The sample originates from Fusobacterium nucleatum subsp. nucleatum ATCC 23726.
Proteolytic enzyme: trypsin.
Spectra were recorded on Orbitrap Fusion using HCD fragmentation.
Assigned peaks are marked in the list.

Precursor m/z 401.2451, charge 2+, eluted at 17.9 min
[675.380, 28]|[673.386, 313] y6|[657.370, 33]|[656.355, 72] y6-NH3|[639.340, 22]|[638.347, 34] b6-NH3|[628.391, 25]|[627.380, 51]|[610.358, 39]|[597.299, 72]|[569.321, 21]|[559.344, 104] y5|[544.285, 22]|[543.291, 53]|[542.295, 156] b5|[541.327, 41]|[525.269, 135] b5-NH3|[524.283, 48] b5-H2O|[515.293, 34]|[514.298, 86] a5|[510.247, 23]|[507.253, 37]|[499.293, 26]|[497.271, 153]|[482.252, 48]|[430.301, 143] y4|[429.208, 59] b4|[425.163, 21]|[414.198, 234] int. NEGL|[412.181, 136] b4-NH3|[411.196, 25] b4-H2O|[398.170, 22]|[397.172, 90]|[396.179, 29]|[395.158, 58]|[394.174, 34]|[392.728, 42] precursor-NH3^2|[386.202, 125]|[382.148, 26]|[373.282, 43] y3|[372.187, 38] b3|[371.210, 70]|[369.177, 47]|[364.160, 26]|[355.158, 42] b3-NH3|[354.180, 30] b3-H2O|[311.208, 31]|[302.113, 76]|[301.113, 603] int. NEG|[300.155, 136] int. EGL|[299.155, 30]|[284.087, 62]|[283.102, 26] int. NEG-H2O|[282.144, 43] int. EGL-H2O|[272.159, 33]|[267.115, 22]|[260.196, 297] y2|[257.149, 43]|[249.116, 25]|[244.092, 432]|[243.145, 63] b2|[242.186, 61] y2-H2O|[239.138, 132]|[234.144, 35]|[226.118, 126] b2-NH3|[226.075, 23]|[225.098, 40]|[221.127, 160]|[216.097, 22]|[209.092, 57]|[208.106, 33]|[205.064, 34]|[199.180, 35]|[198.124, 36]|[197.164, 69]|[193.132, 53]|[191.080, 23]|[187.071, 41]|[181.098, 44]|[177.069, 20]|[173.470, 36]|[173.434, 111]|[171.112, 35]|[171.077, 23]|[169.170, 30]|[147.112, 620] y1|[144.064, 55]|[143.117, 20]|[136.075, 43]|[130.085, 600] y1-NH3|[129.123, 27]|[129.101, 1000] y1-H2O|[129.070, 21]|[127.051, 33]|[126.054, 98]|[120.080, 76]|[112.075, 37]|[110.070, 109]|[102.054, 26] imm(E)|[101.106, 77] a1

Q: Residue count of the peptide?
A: 7 amino acid residues.

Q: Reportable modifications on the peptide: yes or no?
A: No modification to report.

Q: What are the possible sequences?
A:
1. KNEGLLK - 99%

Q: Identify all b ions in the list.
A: b2, b3, b4 and b5.

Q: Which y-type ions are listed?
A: y1, y2, y3, y4, y5 and y6.

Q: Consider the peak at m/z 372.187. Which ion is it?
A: Assignment for m/z 372.187: b3, i.e. the first 3 residues (KNE), charge 1+.

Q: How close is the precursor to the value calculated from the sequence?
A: The error is +0.1 ppm, given a calculated m/z of 401.2451.